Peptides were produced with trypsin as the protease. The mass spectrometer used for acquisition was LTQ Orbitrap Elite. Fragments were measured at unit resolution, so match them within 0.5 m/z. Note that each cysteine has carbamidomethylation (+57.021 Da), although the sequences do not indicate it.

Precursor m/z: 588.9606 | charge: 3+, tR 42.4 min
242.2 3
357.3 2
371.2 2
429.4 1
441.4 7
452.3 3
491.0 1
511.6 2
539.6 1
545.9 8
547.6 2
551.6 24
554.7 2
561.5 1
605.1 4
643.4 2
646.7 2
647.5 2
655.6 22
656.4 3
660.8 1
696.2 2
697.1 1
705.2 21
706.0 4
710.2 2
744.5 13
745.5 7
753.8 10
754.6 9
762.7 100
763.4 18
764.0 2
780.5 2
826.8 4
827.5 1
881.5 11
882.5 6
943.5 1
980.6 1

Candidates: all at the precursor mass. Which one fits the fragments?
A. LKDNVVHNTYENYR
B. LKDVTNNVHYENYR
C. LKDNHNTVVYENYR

B - LKDVTNNVHYENYR. How many b and y ions does each candidate match? 9 for A, 15 for B and 9 for C.

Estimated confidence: 0.99
Explained peaks: 452.3 -> y(3) +NYR, 744.5 -> y(5) +YE, 881.5 -> y(6) +H, 441.4 -> y(6)^2+, 980.6 -> y(7) +V, 605.1 -> y(9)^2+ +NN, 655.6 -> y(10)^2+ +T, 705.2 -> y(11)^2+ +V, 762.7 -> y(12)^2+ +D, 826.8 -> y(13)^2+ +K, 551.6 -> y(13)^3+, 242.2 -> b(2) +LK, 357.3 -> b(3) +D, 511.6 -> b(9)^2+, 753.8 -> y(12)-H2O^2+ or y(12)-NH3^2+, 745.5 -> y(5) isotope, 882.5 -> y(6) isotope